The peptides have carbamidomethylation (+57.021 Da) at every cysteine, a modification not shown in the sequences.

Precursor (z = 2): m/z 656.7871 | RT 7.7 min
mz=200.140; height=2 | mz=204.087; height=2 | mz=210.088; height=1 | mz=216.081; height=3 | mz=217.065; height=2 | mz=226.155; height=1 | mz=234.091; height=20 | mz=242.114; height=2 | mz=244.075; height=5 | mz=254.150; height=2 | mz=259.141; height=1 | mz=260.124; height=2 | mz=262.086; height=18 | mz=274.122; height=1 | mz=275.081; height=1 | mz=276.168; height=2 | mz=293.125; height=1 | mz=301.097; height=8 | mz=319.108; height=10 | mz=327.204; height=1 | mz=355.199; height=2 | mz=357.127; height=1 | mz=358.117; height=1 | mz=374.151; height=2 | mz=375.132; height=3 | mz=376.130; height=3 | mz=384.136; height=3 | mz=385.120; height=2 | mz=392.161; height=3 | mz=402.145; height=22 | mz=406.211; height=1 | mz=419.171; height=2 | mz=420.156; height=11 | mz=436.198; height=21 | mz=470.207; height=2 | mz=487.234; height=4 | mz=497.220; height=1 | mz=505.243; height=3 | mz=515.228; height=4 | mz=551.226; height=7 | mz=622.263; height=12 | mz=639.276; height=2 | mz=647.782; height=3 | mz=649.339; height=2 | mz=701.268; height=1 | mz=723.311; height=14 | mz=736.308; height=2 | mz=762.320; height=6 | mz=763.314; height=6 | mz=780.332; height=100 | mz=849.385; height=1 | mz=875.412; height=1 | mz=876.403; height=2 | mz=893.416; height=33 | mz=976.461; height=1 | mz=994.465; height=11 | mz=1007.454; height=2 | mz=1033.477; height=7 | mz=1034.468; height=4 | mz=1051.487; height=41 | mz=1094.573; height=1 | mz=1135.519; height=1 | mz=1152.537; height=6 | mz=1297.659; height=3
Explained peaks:
m/z 276.168: y2 +TR
m/z 436.198: y3 +C
m/z 551.226: y4 +D
m/z 622.263: y5 +A
m/z 723.311: y6 +T
m/z 780.332: y7 +G
m/z 893.416: y8 +I
m/z 994.465: y9 +T
m/z 1051.487: y10 +G
m/z 1152.537: y11 +T
m/z 262.086: b2 +CT
m/z 319.108: b3 +G
m/z 420.156: b4 +T
m/z 259.141: y2-NH3
m/z 419.171: y3-NH3
m/z 762.320: y7-H2O
m/z 763.314: y7-NH3
m/z 875.412: y8-H2O
m/z 976.461: y9-H2O
m/z 1033.477: y10-H2O
m/z 1034.468: y10-NH3
m/z 244.075: b2-H2O
m/z 301.097: b3-H2O
m/z 402.145: b4-H2O
m/z 515.228: b5-H2O
m/z 234.091: a2
m/z 392.161: a4
m/z 647.782: precursor-H2O^2
m/z 242.114: int. TGT-H2O
m/z 260.124: int. TGT
Candidate sequences: {"CTGTIGTADCTR": "99%"}
Modified residues: only the fixed ones
Monoisotopic mass: 1311.5547 Da
Precursor mass error: +3.7 ppm
Share of listed intensity explained: 86%
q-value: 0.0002
Source protein: Beta-1,3-glucan-binding protein 1 (bgrp1, Q0E666)
Species: Galleria mellonella
Measured neutral mass: 1311.560 Da

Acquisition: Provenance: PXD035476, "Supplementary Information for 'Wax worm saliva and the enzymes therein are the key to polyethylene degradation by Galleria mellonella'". Sample origin: Galleria mellonella. Sample details: material: saliva; time: larva; medium: beeswax. Protein cleavage by trypsin. What were the spectra measured on? Q Exactive HF.